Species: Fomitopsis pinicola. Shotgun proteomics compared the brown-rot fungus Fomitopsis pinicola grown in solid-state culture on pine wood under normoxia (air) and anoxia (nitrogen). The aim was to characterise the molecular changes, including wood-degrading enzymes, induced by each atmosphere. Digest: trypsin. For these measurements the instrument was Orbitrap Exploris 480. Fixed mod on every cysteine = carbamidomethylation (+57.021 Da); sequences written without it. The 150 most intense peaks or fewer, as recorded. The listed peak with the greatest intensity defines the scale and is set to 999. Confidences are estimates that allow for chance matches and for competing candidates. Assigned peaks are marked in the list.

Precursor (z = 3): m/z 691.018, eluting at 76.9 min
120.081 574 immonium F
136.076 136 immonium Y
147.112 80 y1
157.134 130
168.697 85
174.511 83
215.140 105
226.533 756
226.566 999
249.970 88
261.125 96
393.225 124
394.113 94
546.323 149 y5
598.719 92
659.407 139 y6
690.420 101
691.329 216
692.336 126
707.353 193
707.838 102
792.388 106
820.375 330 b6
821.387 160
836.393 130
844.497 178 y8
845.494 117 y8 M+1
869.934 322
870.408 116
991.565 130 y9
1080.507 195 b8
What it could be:
* ARYWNEPYFNAIASIQK | toss-up, 45%
* ARYWNEPYFNALASLQK | toss-up, 45%
Leucine and isoleucine cannot be told apart here.
Measured neutral mass: 2070.032 Da